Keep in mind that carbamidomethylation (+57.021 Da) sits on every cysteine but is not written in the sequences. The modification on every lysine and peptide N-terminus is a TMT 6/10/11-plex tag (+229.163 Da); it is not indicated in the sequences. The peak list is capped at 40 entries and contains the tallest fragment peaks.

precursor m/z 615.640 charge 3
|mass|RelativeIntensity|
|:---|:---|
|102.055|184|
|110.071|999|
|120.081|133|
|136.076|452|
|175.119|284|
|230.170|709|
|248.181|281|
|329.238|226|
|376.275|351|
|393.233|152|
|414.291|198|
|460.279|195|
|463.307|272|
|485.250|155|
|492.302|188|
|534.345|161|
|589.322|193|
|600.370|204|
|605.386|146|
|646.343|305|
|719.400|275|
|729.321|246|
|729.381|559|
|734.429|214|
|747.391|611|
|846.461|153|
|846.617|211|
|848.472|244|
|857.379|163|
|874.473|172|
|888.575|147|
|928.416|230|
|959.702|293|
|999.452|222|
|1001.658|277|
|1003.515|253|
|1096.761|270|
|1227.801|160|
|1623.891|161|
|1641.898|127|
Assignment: VMEGTVAAQDEFYR
Conf.: 0.99
Chemical formula: C78[13C]4H126N19[15N]O26S
Calculated mass: 1843.8977 Da
Matched intensity: 49%
Species: Homo sapiens
Residues whose order the peaks leave open: D10-E11, F12-Y13
Peak assignments: 102.06 is E immonium, 120.08 is F immonium, 136.08 is Y immonium, 175.12 is y1, 230.17 is tag ion, 329.24 is b1, 460.28 is b2, 485.25 is y3, 589.32 is b3, 646.34 is b4, 719.40 is a5, 729.32 is y5, 729.38 is b5-H2O, 747.39 is b5, 846.46 is b6, 857.38 is y6, 928.42 is y7, 999.45 is y8

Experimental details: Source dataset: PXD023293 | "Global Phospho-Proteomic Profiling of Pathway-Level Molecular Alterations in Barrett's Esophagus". The sample analysed here came from Homo sapiens. The sample: material: esophageal biopsy; multiplexed: Barrett's esophagus, paired adjacent normal and non-Barrett's control biopsies. Peptides were produced with trypsin as the protease. Acquisition instrument: Q Exactive HF-X. The peak lists were processed by MaxQuant, which moves fragments of known charge to their 1+ m/z.